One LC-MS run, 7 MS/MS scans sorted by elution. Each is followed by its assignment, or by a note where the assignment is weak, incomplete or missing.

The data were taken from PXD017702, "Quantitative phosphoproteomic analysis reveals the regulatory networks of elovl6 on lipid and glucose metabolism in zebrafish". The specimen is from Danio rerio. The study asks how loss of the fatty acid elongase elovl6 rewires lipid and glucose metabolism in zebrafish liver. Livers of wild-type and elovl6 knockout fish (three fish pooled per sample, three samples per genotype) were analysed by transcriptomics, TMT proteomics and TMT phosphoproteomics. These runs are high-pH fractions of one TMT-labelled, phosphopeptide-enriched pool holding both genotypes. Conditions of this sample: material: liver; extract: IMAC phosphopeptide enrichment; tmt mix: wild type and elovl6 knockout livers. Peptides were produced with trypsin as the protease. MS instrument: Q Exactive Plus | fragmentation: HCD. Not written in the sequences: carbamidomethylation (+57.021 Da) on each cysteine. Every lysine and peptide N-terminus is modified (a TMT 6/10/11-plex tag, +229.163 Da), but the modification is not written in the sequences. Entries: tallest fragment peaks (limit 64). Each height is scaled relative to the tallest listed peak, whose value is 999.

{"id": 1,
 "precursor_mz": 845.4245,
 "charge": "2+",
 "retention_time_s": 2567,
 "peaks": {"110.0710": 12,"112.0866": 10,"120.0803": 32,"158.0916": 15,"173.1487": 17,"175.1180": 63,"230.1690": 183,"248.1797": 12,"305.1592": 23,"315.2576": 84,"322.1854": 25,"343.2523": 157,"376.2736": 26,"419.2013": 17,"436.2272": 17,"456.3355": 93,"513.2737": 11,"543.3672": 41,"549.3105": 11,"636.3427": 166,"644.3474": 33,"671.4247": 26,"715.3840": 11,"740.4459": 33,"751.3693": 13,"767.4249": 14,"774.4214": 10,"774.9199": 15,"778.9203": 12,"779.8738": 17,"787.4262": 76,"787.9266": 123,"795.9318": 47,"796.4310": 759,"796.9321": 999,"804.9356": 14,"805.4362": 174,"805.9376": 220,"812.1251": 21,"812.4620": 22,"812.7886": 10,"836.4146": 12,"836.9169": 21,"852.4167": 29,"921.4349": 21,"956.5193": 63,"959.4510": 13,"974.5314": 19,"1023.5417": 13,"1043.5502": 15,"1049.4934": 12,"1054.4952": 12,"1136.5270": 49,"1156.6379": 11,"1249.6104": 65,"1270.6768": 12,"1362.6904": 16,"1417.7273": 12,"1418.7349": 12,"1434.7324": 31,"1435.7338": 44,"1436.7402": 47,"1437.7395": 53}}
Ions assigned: 175.1180 (y1 +R); 322.1854 (y2 +F); 436.2272 (y3 +N); 549.3105 (y4 +L); 636.3427 (y5 +S); 751.3693 (y6 +D); 852.4167 (y7 +T); 343.2523 (b1 +I); 456.3355 (b2 +L); 543.3672 (b3 +S); 671.4247 (b4 +Q); 1054.4952 (b7 +S[Phospho]TD); 158.0916 (y1-NH3); 305.1592 (y2-NH3); 419.2013 (y3-NH3); 921.4349 (y8-H3PO4); 1049.4934 (y9-H3PO4); 1136.5270 (y10-H3PO4); 1249.6104 (y11-H3PO4); 740.4459 (b5-H3PO4); 956.5193 (b7-H3PO4); 1043.5502 (b8-H3PO4); 1156.6379 (b9-H3PO4); 1270.6768 (b10-H3PO4); 315.2576 (a1); 796.4310 (p-H3PO4^2); 836.4146 (p-H2O^2); 112.0866 (imm R-NH3); 120.0803 (imm F); 230.1690 (whole tag); 796.9321 (p-H3PO4^2 iso1); 836.9169 (p-H2O^2 iso1)
Assignment: ILSQS[Phospho]TDSLNFR, probability 98%

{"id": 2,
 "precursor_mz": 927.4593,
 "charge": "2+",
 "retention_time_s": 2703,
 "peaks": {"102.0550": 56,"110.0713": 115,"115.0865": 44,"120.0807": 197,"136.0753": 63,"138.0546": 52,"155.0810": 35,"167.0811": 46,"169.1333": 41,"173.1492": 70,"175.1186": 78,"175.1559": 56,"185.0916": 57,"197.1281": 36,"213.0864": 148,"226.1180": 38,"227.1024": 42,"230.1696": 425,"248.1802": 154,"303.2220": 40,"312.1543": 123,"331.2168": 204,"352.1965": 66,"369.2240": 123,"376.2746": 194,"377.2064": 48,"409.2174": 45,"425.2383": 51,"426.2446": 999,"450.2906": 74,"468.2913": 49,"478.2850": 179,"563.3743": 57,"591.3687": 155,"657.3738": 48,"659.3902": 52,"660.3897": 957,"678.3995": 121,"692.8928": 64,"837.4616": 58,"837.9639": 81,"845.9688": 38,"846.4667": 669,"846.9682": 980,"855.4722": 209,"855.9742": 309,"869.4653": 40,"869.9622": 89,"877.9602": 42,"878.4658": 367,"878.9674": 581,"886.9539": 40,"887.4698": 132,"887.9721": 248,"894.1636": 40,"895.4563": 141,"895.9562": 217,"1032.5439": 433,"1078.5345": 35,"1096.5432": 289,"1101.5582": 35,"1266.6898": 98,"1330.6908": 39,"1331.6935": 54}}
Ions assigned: 175.1186 (y1 +R); 369.2240 (y3 +PP); 426.2446 (y4 +G); 1096.5432 (y10); 331.2168 (b1 +T); 478.2850 (b2 +F); 591.3687 (b3 +L); 352.1965 (y3-NH3); 409.2174 (y4-NH3); 1032.5439 (y10-CH4SO); 1078.5345 (y10-H2O); 660.3897 (b4-H3PO4); 1330.6908 (b10-H3PO4); 303.2220 (a1); 450.2906 (a2); 563.3743 (a3); 878.4658 (p-H3PO4^2); 895.4563 (p-CH4SO^2); 120.0807 (imm F); 230.1696 (whole tag); 878.9674 (p-H3PO4^2 iso1); 895.9562 (p-CH4SO^2 iso1); 1331.6935 (b10-H3PO4 iso1)
Assignment: TFLS[Phospho]PPTLM[Oxidation]DGPPR, probability 95%

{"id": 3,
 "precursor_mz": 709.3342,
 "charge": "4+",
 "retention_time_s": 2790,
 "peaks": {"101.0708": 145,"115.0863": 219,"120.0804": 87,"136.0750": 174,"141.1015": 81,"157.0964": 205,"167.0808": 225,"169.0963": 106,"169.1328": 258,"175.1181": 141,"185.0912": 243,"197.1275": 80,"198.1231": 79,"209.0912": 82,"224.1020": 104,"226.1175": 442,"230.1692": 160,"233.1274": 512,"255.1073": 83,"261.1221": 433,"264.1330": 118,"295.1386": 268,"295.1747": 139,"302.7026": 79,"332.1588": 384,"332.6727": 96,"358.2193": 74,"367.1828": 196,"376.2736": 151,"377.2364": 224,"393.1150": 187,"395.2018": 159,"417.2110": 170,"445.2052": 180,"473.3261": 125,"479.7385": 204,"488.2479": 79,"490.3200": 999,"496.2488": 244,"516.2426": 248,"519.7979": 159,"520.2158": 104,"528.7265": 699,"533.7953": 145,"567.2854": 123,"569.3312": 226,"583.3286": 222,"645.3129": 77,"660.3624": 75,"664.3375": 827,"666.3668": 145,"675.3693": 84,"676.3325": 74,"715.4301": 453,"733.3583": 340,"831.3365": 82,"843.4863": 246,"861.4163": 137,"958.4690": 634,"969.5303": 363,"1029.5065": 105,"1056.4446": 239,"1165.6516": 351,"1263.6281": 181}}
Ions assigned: 175.1181 (y1 +R); 395.2018 (y3 +GY); 496.2488 (y4 +T); 567.2854 (y5 +A); 664.3375 (y6 +P); 332.6727 (y6^2); 831.3365 (y7 +S[Phospho]); 1056.4446 (y9 +PQ); 528.7265 (y9^2); 377.2364 (b1 +F); 490.3200 (b2 +L); 715.4301 (b4 +PQ); 843.4863 (b5 +Q); 1263.6281 (b9); 733.3583 (y7-H3PO4); 367.1828 (y7-H3PO4^2); 861.4163 (y8-H3PO4); 958.4690 (y9-H3PO4); 479.7385 (y9-H3PO4^2); 520.2158 (y9-NH3^2); 1029.5065 (y10-H3PO4); 645.3129 (y12-H3PO4^2); 969.5303 (b7-H3PO4); 1165.6516 (b9-H3PO4); 141.1015 (int AP-CO); 157.0964 (int PS-CO); 167.0808 (int PS-H2O); 169.0963 (int AP); 169.1328 (int PV-CO); 185.0912 (int PS); 197.1275 (int PV); 198.1231 (int PQ-CO); 226.1175 (int PQ); 233.1274 (int PY-CO); 261.1221 (int PY); 332.1588 (int PYA); 393.1150 (int PQS[Phospho]); 445.2052 (int PSPY); 516.2426 (int PSPYA); 101.0708 (imm Q); 120.0804 (imm F); 136.0750 (imm Y); 230.1692 (whole tag)
Assignment: FLPQQGS[Phospho]PVPSPYAPQS[Phospho]PATGYR, probability 99%

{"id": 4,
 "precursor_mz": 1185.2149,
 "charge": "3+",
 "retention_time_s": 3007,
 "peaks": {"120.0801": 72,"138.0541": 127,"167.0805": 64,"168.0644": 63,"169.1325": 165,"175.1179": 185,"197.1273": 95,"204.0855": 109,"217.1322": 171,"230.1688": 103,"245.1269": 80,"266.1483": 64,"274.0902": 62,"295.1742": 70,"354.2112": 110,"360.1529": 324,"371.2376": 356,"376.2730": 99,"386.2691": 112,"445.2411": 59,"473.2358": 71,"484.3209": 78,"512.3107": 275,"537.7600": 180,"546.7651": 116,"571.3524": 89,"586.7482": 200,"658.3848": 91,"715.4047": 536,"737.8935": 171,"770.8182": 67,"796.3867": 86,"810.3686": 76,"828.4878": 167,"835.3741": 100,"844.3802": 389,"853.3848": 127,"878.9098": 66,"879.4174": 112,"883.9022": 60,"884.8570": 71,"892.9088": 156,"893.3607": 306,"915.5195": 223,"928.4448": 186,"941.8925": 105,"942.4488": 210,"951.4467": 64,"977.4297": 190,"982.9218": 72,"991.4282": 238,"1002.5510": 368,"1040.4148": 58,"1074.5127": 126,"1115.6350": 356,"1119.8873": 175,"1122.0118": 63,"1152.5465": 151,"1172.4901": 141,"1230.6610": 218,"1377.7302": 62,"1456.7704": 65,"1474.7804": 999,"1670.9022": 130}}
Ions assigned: 175.1179 (y1 +R); 371.2376 (y3 +PV); 484.3209 (y4 +L); 571.3524 (y5 +S); 658.3848 (y6 +S); 715.4047 (y7 +G); 828.4878 (y8 +I); 915.5195 (y9 +S); 1002.5510 (y10 +S); 1115.6350 (y11 +L); 1230.6610 (y12 +D); 1377.7302 (y13 +F); 1474.7804 (y14 +P); 737.8935 (y14^2); 1670.9022 (y16 +PV); 386.2691 (b1 +R); 796.3867 (b5); 1172.4901 (b8 +TCD); 586.7482 (b8^2); 1040.4148 (b19^2); 354.2112 (y3-NH3); 1456.7704 (y14-H2O); 512.3107 (b3-H3PO4); 879.4174 (b6-H2O); 1074.5127 (b8-H3PO4); 537.7600 (b8-H3PO4^2); 770.8182 (b14-H3PO4^2); 893.3607 (b17-H3PO4^2); 941.8925 (b18-H3PO4^2); 991.4282 (b19-H3PO4^2); 1152.5465 (p-H3PO4^3); 169.1325 (int PV-CO); 197.1273 (int PV); 217.1322 (int PF-CO); 245.1269 (int PF); 360.1529 (int PFD); 473.2358 (int PFDL); 120.0801 (imm F); 230.1688 (whole tag)
Assignment: RGS[Phospho]SVTCDAGGGGS[Phospho]TGSPVPFDLSSIGSSLPVR, probability 35%; alternatively RGS[Phospho]SVTCDAGGGGSTGS[Phospho]PVPFDLSSIGSSLPVR, probability 25%; alternatively RGS[Phospho]SVTCDAGGGGSTGS[Phospho]PVPFDLSSLGSSLPVR, probability 25%; alternatively RGSS[Phospho]VTCDAGGGGS[Phospho]TGSPVPFDLSSIGSSLPVR, probability 10%

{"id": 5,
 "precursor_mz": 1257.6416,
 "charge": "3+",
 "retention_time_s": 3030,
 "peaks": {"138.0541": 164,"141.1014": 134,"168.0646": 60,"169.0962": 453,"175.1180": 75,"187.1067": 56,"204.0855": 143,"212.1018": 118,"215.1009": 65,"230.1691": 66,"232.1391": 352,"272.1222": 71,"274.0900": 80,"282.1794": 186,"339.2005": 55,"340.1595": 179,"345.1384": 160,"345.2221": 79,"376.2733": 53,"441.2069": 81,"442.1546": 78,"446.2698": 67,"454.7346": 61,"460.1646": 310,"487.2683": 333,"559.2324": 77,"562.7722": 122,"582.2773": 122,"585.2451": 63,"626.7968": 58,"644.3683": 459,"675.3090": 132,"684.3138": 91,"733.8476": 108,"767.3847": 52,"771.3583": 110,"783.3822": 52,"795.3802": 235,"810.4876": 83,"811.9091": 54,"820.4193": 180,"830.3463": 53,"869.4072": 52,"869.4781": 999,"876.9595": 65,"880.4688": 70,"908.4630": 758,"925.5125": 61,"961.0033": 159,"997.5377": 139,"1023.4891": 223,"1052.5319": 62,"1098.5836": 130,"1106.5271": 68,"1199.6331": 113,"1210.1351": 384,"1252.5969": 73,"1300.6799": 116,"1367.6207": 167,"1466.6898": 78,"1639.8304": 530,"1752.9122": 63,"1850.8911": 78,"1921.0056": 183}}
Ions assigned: 175.1180 (y1 +R); 232.1391 (y2 +G); 345.2221 (y3 +I); 446.2698 (y4 +T); 644.3683 (y6 +PT); 869.4781 (y8 +PQ); 997.5377 (y9 +Q); 1098.5836 (y10 +T); 1199.6331 (y11 +T); 1300.6799 (y12 +T); 1639.8304 (y15 +PNQ); 820.4193 (y15^2); 1752.9122 (y16 +L); 876.9595 (y16^2); 1921.0056 (y18 +PA); 961.0033 (y18^2); 585.2451 (b3 +TSS[Phospho]); 795.3802 (b5 +PL); 908.4630 (b6 +I); 1023.4891 (b7 +D); 1252.5969 (b10 +TGA); 1367.6207 (b11 +D); 1466.6898 (b12 +V); 1850.8911 (b16); 811.9091 (y15-NH3^2); 487.2683 (b3-H3PO4); 810.4876 (b6-H3PO4); 925.5125 (b7-H3PO4); 1106.5271 (b8-H2O); 767.3847 (a5); 880.4688 (a6); 141.1014 (int PA-CO); 169.0962 (int PA); 187.1067 (int DV-CO); 212.1018 (int PN); 215.1009 (int DV); 272.1222 (int VDG); 282.1794 (int LPA); 339.2005 (int GLPA); 340.1595 (int PNQ); 345.1384 (int DTGA); 441.2069 (int PNQT); 230.1691 (whole tag)
Assignment: TSS[Phospho]PLIDTGADVVDGLPALPNQTTTQPQPTTIGR, probability 70%; alternatively TS[Phospho]SPLIDTGADVVDGLPALPNQTTTQPQPTTIGR, probability 20%; alternatively T[Phospho]SSPLIDTGADVVDGLPALPNQTTTQPQPTTIGR, probability 5%
The site of the modification is ambiguous.

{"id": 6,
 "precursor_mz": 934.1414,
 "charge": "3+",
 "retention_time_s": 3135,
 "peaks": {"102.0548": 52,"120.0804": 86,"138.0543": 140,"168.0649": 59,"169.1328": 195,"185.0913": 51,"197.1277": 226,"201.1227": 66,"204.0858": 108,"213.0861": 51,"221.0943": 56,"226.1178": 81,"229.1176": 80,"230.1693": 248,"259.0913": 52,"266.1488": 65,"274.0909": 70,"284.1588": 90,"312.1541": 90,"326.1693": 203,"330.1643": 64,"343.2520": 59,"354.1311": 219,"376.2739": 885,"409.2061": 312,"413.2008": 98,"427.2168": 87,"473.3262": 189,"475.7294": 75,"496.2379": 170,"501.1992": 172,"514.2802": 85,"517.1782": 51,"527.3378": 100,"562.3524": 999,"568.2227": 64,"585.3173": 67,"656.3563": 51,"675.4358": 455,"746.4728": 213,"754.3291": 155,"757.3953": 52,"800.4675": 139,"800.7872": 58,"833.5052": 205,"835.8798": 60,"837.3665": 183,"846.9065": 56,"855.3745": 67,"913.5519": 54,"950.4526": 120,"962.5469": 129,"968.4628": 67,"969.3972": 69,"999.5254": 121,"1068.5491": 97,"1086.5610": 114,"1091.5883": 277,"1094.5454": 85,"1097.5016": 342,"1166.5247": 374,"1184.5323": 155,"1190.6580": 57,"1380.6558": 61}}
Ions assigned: 376.2739 (y1 +K); 562.3524 (y2 +W); 675.4358 (y3 +L); 746.4728 (y4 +A); 833.5052 (y5 +S); 962.5469 (y6 +E); 1091.5883 (y7 +E); 1190.6580 (y8 +V); 754.3291 (b5); 855.3745 (b6 +T); 968.4628 (b7 +L); 1097.5016 (b8 +E); 1184.5323 (b9 +S); 1380.6558 (b11 +PV); 514.2802 (b3-H3PO4); 585.3173 (b4-H3PO4); 656.3563 (b5-H3PO4); 757.3953 (b6-H3PO4); 837.3665 (b6-H2O); 950.4526 (b7-H2O); 999.5254 (b8-H3PO4); 1086.5610 (b9-H3PO4); 1166.5247 (b9-H2O); 169.1328 (int PV-CO); 185.0913 (int SP); 197.1277 (int PV); 201.1227 (int TV); 229.1176 (int VE); 259.0913 (int EE); 266.1488 (int SPV-H2O); 284.1588 (int SPV); 312.1541 (int LES-H2O); 326.1693 (int PVE); 330.1643 (int LES); 413.2008 (int ESPV); 427.2168 (int LESP); 102.0548 (imm E); 230.1693 (whole tag)
Assignment: SQS[Phospho]AATLESPVETVEESALWK, probability 80%; alternatively S[Phospho]QSAATLESPVETVEESALWK, probability 15%
The site of the modification is ambiguous.

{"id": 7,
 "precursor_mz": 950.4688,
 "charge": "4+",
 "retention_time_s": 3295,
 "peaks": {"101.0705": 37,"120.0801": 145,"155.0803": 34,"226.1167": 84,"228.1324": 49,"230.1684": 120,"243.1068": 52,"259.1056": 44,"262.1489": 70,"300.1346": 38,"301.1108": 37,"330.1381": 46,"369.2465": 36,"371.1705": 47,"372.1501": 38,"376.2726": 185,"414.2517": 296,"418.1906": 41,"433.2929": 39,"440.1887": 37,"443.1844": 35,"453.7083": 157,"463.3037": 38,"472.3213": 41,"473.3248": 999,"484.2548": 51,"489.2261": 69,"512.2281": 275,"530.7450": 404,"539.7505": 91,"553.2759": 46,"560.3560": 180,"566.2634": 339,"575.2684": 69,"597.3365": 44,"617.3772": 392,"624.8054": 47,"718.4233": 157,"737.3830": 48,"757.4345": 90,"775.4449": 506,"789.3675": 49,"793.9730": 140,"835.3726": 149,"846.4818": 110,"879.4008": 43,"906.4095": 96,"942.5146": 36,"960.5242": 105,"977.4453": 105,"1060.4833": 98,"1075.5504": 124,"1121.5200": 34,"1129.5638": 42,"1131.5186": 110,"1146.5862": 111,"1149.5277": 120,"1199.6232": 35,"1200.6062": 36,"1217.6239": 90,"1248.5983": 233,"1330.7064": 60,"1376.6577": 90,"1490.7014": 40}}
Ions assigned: 376.2726 (y1 +K); 473.3248 (y2 +P); 560.3560 (y3 +S); 617.3772 (y4 +G); 718.4233 (y5 +T); 775.4449 (y6 +G); 846.4818 (y7 +A); 960.5242 (y8 +N); 1075.5504 (y9 +D); 1146.5862 (y10 +A); 1217.6239 (y11 +A); 1330.7064 (y12 +L); 512.2281 (b2 +TT[Phospho]); 835.3726 (b5 +PPE); 906.4095 (b6 +A); 977.4453 (b7 +A); 1149.5277 (b9 +TA); 1248.5983 (b10 +V); 1376.6577 (b11 +Q); 1490.7014 (b12 +N); 757.4345 (y6-H2O); 942.5146 (y8-H2O); 1129.5638 (y10-NH3); 1199.6232 (y11-H2O); 1200.6062 (y11-NH3); 414.2517 (b2-H3PO4); 1060.4833 (b8-H2O); 1131.5186 (b9-H2O); 228.1324 (int VQ); 243.1068 (int QN); 300.1346 (int PMA); 301.1108 (int ADN); 330.1381 (int QNS); 369.2465 (int AALI); 371.1705 (int PMAA); 372.1501 (int AADN); 484.2548 (int PMAAL); 597.3365 (int PMAALI); 101.0705 (imm Q); 230.1684 (whole tag)
Assignment: TT[Phospho]PPEAATAVQNSQS[Phospho]PMAALILAADNAGTGSPK, probability 55%; alternatively T[Phospho]TPPEAATAVQNSQS[Phospho]PMAALILAADNAGTGSPK, probability 40%
The site of the modification is ambiguous.